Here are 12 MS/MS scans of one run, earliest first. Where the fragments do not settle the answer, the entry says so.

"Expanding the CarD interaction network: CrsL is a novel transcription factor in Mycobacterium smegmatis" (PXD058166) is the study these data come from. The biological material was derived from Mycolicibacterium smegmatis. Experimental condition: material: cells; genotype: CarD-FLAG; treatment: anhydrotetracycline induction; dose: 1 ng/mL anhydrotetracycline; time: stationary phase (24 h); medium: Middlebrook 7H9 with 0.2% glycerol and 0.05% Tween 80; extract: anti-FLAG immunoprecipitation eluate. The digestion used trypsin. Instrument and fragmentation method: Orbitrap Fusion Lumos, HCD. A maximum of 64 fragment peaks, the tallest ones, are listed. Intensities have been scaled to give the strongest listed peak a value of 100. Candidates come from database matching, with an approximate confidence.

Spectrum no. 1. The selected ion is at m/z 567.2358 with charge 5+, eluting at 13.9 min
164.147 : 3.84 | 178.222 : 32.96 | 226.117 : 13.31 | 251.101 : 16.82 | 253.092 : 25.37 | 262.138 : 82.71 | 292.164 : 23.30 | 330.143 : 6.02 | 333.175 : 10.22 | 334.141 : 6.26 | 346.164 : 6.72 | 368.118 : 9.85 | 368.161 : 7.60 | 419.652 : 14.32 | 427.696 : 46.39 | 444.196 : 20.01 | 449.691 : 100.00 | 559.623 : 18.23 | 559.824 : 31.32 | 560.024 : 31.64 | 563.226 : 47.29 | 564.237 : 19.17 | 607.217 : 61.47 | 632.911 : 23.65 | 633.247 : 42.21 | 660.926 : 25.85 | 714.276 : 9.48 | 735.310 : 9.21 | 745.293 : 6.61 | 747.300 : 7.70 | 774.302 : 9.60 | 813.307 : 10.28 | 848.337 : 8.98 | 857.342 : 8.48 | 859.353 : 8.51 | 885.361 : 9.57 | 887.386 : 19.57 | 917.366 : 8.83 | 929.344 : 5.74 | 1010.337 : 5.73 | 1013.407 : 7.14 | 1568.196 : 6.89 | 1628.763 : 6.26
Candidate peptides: no reliable match

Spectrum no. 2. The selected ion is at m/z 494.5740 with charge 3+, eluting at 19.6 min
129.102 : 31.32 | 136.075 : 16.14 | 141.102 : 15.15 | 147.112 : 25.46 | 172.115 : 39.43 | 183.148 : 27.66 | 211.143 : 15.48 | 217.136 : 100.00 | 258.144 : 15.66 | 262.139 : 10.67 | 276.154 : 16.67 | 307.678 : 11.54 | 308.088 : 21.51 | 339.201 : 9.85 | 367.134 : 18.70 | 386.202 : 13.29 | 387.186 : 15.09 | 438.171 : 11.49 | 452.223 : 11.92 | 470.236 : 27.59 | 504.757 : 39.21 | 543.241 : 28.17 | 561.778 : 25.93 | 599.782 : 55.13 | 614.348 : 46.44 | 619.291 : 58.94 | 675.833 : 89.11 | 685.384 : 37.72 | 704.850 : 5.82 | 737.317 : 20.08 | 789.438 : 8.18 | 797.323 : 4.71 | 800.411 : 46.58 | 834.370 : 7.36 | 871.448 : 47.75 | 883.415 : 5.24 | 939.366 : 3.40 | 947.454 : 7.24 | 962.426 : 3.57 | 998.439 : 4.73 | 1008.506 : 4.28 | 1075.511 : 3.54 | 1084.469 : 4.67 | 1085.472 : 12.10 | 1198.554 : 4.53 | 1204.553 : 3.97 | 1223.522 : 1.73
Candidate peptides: unidentified

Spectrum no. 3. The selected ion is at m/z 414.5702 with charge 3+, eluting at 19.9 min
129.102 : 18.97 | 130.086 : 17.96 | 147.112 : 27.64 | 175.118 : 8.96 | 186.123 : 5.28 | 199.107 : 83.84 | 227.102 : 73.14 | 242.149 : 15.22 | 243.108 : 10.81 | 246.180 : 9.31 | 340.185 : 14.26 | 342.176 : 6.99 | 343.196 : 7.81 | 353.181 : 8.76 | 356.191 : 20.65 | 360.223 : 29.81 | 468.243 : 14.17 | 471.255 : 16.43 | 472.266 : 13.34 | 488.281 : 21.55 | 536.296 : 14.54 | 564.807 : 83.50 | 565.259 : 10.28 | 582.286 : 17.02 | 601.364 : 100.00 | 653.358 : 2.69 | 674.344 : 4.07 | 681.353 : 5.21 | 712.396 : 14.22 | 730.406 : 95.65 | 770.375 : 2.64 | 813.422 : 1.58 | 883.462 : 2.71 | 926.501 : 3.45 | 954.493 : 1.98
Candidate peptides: not identified

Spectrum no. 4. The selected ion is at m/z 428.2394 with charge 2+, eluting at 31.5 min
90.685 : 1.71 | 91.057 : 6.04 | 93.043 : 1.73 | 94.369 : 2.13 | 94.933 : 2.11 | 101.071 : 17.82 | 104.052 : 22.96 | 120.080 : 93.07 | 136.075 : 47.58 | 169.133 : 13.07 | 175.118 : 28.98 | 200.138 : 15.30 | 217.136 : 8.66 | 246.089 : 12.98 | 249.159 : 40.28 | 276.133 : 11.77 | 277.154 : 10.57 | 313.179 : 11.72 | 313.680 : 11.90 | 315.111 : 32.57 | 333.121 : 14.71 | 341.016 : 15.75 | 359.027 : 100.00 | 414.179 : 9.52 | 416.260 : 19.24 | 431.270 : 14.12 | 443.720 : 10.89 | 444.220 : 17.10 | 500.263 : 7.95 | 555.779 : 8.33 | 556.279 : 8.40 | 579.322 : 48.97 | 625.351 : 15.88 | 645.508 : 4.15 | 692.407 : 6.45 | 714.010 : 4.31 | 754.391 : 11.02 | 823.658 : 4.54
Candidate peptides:
1. YLYAIGR, more likely than not, 75%
Peak annotations: 175.118: y_1; 416.260: y_4; 579.322: y_5; 692.407: y_6; 277.154: b_2; 249.159: a_2; 136.075: imm Y
Probably mixed in: MNSVFQIMEGHQKR [z=4] - 246.089: b_2; 333.121: b_3; 431.270: y_3; 625.351: y_5; 754.391: y_6

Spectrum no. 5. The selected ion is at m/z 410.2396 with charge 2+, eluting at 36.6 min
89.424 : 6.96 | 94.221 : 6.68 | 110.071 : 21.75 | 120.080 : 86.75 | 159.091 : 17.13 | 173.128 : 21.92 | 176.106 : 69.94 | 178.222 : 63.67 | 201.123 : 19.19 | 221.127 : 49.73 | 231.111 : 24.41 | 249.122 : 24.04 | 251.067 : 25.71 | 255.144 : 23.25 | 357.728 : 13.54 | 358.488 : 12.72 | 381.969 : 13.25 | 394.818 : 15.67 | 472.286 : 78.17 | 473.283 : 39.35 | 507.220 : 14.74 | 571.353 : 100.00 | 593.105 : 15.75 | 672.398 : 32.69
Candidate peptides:
1. FTVSLPR, more likely than not, 70%
Peak annotations: 472.286: y_4; 571.353: y_5; 672.398: y_6; 249.122: b_2; 255.144: y_2-NH3; 231.111: b_2-H2O; 221.127: a_2; 173.128: TV-CO internal; 201.123: TV internal; 120.080: imm F

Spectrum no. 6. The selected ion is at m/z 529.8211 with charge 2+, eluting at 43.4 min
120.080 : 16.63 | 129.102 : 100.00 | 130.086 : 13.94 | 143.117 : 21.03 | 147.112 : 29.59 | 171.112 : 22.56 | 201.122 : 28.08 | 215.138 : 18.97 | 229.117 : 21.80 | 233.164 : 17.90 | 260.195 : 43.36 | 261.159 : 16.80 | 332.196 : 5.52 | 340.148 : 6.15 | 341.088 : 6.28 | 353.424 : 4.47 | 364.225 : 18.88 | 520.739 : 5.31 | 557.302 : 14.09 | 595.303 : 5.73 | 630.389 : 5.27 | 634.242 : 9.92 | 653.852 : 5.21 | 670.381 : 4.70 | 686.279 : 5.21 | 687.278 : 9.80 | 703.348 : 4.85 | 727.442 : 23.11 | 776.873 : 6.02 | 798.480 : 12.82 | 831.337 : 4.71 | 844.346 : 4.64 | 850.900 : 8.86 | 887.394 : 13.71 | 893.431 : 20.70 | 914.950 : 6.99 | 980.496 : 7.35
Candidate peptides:
1. LFAPTVAALR, more likely than not, 65%
Peak annotations: 630.389: y_6; 727.442: y_7; 364.225: y_7++; 798.480: y_8; 261.159: b_2; 332.196: b_3; 233.164: a_2; 120.080: imm F

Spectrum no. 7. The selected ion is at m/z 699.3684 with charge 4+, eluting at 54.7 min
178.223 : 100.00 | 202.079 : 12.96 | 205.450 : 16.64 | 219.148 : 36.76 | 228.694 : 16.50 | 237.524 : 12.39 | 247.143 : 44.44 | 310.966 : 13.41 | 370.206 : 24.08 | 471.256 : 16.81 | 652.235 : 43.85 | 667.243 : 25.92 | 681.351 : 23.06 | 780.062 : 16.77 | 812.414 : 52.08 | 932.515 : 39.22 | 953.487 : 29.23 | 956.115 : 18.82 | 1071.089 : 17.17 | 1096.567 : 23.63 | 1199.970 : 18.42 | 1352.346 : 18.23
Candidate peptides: unassigned

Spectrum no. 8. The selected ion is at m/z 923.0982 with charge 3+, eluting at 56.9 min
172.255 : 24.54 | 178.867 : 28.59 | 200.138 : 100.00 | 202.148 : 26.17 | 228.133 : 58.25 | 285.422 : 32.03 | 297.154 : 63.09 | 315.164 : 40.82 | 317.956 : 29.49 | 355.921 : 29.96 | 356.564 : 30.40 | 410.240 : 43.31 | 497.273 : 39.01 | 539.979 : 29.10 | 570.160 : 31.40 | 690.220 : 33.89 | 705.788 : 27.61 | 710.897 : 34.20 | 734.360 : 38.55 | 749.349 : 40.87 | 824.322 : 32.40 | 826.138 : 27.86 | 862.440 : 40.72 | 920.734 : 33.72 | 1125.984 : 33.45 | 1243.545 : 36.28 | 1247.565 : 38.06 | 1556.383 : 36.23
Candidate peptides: unidentified

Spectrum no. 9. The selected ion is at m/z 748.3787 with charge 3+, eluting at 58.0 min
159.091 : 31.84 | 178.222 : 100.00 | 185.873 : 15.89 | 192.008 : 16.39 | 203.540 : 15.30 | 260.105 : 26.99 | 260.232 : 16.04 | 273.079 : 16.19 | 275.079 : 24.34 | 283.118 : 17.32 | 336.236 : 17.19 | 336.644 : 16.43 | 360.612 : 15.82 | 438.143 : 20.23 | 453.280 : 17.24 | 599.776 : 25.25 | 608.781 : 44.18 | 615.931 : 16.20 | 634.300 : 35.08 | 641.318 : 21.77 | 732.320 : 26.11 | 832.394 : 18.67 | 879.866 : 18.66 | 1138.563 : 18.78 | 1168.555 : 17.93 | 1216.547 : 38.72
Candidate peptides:
1. ATESAEVILLPGTEDQEVWR, about even, 60%
Peak annotations: 832.394: y_6; 1216.547: y_10; 608.781: y_10++; 599.776: y_10-H2O++; 159.091: imm W

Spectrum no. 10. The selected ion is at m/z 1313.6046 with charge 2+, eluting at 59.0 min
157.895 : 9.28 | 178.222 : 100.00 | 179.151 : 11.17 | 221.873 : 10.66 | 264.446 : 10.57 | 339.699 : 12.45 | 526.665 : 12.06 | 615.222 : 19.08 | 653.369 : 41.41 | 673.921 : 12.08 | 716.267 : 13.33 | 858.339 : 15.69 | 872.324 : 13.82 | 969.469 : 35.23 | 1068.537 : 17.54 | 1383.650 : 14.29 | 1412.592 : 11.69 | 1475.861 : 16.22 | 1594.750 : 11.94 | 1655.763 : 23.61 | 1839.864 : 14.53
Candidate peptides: unknown

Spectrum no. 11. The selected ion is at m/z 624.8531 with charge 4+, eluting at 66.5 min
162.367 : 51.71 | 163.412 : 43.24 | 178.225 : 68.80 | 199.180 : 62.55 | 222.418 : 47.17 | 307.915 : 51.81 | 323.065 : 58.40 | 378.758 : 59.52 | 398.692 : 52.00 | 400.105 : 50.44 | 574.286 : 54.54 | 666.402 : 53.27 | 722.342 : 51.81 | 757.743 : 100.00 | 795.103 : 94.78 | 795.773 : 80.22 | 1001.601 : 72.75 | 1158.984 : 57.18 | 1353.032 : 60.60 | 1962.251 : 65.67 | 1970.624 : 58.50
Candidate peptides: unassigned

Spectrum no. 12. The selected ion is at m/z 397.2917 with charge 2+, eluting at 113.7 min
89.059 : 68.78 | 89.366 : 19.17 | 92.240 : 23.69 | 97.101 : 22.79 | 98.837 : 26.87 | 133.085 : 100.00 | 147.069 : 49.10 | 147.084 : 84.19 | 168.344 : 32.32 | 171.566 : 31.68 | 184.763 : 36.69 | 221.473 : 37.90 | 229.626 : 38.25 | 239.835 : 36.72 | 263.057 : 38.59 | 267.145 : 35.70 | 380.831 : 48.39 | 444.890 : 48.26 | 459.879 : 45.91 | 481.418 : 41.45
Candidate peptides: unknown